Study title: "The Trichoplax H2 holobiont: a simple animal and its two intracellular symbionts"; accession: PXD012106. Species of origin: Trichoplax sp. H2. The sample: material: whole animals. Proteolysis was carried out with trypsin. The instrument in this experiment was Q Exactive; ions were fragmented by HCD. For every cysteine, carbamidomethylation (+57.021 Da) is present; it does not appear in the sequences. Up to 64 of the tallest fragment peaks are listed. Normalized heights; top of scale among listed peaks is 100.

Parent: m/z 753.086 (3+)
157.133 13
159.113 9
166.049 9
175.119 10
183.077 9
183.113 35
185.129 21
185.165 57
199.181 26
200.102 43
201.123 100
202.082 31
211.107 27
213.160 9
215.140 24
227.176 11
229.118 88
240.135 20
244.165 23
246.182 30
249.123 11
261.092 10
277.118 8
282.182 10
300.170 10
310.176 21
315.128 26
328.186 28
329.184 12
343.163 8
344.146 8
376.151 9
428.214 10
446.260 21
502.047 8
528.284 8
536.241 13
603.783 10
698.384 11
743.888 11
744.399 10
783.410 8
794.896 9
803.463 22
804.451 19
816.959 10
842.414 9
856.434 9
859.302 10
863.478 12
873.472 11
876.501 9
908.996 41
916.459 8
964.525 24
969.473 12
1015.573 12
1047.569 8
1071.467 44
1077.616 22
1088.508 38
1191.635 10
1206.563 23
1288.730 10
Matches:
#1 EVVIANSGSIQLDKPFIAEKV (prob. 90%)
Elemental formula: C102H169N25O32
Explained intensity: 32%
Identified fragments:
246.18  y(2)
446.26  y(4)
803.46  y(7)
873.47  y(16)^2+
909.00  y(17)^2+
229.12  b(2)
328.19  b(3)
211.11  b(2)-H2O
310.18  b(3)-H2O
201.12  a(2)
329.18  int(SIQ)